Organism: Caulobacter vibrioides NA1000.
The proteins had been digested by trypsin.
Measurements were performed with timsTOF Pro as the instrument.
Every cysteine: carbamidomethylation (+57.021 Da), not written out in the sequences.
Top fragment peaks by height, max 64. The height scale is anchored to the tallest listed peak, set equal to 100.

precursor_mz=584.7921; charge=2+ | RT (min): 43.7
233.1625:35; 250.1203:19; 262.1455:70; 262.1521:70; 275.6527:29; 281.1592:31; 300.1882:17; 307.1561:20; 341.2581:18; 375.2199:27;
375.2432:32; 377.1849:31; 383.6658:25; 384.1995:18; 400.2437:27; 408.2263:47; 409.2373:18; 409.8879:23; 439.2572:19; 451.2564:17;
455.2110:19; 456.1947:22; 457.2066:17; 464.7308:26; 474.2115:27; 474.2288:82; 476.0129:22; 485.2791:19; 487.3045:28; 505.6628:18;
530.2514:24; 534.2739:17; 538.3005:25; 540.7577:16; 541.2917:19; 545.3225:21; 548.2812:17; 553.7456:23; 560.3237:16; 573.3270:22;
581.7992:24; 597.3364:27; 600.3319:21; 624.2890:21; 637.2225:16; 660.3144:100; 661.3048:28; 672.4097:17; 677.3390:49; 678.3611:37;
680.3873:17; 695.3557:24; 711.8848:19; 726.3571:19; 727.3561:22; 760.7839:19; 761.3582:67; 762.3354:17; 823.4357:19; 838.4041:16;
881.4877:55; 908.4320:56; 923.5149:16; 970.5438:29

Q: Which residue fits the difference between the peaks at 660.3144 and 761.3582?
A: Gap 101.0438: threonine (T), residue mass 101.0477.

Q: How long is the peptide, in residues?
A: Residue count: 9.

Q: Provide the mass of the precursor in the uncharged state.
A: 1167.570 Da, i.e. (m/z − 1.00728) × 2.

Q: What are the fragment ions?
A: 660.3144 -> y5, 474.2288 -> y4, 262.1521 -> y2, 761.3582 -> y6, 908.4320 -> y7, 677.3390 -> b5-H2O, 408.2263 -> b3, 233.1625 -> a2, 377.1849 -> y3, 695.3557 -> b5, 457.2066 -> y4-NH3

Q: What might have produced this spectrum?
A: FLFTWPN[+0.9840]SR 99%

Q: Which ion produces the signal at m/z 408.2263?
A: Assignment for m/z 408.2263: b3, i.e. the first 3 residues (FLF), charge 1+.